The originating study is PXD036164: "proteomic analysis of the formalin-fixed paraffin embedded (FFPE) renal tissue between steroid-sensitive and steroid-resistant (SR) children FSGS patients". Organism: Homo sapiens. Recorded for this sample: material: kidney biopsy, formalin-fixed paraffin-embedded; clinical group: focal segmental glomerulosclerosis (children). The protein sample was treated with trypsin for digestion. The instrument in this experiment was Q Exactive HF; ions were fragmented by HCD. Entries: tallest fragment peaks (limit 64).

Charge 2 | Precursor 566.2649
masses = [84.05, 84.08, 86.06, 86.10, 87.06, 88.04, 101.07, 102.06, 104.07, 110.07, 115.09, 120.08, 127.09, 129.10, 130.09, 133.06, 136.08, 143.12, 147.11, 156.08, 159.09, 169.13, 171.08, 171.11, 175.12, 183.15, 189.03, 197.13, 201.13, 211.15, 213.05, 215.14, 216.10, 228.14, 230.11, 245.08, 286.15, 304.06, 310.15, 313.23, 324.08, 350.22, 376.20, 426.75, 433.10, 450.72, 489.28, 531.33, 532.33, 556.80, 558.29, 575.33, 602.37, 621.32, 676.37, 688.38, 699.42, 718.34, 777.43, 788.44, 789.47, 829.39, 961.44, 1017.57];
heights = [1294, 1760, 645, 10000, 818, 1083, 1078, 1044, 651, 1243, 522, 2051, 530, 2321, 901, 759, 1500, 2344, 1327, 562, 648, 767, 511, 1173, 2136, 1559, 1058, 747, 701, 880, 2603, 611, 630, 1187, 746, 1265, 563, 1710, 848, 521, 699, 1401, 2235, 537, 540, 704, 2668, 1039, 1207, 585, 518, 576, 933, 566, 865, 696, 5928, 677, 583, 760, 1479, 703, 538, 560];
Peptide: (fo)-C(cam)DEPILSNR, probability 0.90
Mods: formylation on the N-terminus and carbamidomethylation on C1; Formula: C45H74N14O18S; Calculated monoisotopic mass: 1130.5026 Da; Error: +11.1 ppm; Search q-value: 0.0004; Protein match: Phosphatidylethanolamine-binding protein 1 (PEBP1, P30086); Protein positions: 133-141; Organism: Homo sapiens; Observed mass: 1130.515 Da; Order not fixed by the main ion series: S7-N8
Ion assignments: 175.12 = y1 | 376.20 = y3 | 489.28 = y4 | 602.37 = y5 | 699.42 = y6 | 350.22 = y6^2+ | 189.03 = b1 | 304.06 = b2 | 433.10 = b3 | 84.05 = immonium E-H2O | 86.10 = immonium L/I | 87.06 = immonium N | 88.04 = immonium D | 102.06 = immonium E